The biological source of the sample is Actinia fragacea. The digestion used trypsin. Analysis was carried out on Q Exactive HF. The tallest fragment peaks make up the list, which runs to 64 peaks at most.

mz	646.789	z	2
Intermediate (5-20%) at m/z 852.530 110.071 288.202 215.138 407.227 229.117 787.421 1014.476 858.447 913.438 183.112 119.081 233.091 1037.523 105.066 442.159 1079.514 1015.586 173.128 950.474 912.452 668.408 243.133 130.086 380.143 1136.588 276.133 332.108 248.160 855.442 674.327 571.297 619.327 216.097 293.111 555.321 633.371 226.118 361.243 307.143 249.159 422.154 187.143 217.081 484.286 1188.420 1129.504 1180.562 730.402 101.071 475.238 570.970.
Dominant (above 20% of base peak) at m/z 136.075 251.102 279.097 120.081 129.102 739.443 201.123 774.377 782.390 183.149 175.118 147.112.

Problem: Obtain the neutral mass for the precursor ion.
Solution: (m/z − 1.00728) × 2 = 1291.563 Da.

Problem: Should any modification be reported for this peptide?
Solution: No reportable modification.

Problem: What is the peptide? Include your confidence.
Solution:
1) YDTMYEELTK: 0.99

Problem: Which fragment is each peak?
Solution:
129.102  y1-H2O
130.086  y1-NH3
136.075  imm. Y
147.112  y1
248.160  y2
251.102  a2
279.097  b2
361.243  y3
380.143  b3
422.154  internal-YEE
619.327  y5
782.390  y6
913.438  y7
1014.476  y8
1129.504  y9
Likely interfering peptide: DYYLALAHTVK [z=2] - b3 442.159, y4 484.286, y5 555.321, y6 668.408, y7 739.443, y8 852.530, y9 1015.586